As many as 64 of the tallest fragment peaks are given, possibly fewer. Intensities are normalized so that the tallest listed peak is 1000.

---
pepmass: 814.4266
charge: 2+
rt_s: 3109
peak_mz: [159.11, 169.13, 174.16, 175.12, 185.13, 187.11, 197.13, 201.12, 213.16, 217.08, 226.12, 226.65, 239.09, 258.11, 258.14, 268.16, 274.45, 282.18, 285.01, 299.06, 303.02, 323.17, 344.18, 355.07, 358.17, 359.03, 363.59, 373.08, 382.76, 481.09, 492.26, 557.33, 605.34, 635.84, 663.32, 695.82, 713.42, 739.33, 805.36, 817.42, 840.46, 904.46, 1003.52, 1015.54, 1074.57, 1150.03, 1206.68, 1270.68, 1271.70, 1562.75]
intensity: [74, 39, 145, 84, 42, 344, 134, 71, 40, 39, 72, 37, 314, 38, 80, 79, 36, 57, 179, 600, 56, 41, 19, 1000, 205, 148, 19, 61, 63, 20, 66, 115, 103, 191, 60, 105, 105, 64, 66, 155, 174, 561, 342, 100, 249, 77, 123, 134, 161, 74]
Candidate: SVGNPVAVSPDIGLM[+15.9949]R
Probability: 99%
Mods: oxidation on M15
Elemental formula: C69H118N20O23S
Backbone bonds with an ion: 9 of 15
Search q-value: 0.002
Stretches of unproven order: S1-V2, G3-N4, P5-V6, P10-D11, G13-M15
What each peak is: [(175.12, "y1+"), (492.26, "y4+"), (605.34, "y5+"), (817.42, "y7+"), (904.46, "y8+"), (1003.52, "y9+"), (1074.57, "y10+"), (1270.68, "y12+"), (635.84, "y12++"), (187.11, "b2+"), (358.17, "b4+"), (840.46, "y8-CH4SO+"), (1206.68, "y12-CH4SO+"), (226.12, "b3-H2O+"), (159.11, "a2+"), (258.14, "internal AVS"), (268.16, "internal PVA"), (1271.70, "y12+ isotope")]

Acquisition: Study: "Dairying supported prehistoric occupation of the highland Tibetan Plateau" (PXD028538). The sample: extract: SP3 protein extraction, tryptic peptides. Peptides were produced with trypsin as the protease. Tandem mass spectra were obtained on Q Exactive.